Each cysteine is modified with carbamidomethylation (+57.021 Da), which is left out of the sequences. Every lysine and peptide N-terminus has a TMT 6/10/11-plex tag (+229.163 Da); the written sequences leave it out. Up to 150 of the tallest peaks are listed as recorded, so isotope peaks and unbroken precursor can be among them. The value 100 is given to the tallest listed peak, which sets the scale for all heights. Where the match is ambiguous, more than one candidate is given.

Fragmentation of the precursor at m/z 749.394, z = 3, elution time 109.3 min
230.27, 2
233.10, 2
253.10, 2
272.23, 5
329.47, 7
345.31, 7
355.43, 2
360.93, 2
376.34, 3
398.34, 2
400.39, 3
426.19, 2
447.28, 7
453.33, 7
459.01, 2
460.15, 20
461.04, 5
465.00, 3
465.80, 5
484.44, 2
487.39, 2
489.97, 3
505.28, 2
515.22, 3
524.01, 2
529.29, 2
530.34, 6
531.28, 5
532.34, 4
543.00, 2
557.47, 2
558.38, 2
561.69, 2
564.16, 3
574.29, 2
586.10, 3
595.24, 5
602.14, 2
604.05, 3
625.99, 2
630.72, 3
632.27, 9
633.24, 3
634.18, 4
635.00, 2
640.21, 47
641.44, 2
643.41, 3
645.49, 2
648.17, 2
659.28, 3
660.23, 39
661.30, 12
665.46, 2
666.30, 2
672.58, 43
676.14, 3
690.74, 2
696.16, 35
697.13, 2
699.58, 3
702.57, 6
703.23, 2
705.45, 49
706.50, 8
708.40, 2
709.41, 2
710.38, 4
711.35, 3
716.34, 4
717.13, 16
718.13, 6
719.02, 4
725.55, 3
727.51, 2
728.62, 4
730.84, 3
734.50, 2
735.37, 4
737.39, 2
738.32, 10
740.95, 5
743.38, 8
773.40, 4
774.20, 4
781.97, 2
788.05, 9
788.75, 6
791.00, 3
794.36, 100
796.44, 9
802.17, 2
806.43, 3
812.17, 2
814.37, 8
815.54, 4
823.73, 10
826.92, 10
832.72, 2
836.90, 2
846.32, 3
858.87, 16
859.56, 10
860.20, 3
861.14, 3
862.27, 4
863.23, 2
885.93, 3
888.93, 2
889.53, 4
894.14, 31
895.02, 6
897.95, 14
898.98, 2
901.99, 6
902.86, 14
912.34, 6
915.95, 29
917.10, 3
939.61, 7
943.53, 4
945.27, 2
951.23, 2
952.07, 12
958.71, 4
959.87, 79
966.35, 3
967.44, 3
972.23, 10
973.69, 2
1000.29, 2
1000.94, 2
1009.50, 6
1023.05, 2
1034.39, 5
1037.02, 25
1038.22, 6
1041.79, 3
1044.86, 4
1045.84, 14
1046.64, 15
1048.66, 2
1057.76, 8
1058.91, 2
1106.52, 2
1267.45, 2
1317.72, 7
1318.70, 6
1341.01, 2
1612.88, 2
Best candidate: DDAELRPYNEAAAALLER, 0.99
Intensity explained: 39%; Cleavages seen: 14 of 17; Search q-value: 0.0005; Protein: Highly reducing polyketide synthase sdnO (PAPYR_8743, A0ABQ8UFG9); Residues: 1547-1564; Precursor neutral mass: 2245.160 Da
Fragment assignments:
m/z 530.34: y4
m/z 672.58: y6
m/z 743.38: y7
m/z 814.37: y8
m/z 943.53: y9
m/z 529.29: y10^2+
m/z 1317.72: y12
m/z 659.28: y12^2+
m/z 794.36: y14^2+
m/z 894.14: y16^2+
m/z 460.15: b2
m/z 660.23: b4
m/z 773.40: b5
m/z 717.13: b10^2+
m/z 788.05: b12^2+
m/z 823.73: b13^2+
m/z 915.95: b15^2+
m/z 972.23: b16^2+
m/z 1037.02: b17^2+
m/z 796.44: y8-H2O
m/z 632.27: a4
m/z 858.87: b14^2+ or y15^2+
m/z 461.04: b2 iso1
m/z 661.30: b4 iso1
m/z 815.54: y8 iso1
m/z 1318.70: y12 iso1

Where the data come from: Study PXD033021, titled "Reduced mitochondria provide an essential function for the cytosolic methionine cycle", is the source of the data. The sample was taken from Paratrimastix pyriformis. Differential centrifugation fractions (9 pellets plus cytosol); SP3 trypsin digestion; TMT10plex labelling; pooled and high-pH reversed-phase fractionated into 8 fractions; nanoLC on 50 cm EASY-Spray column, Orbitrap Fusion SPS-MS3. The sample was digested using trypsin. Acquisition details: instrument Orbitrap Fusion, fragmentation CID. Fragment m/z values are accurate only to about 0.5.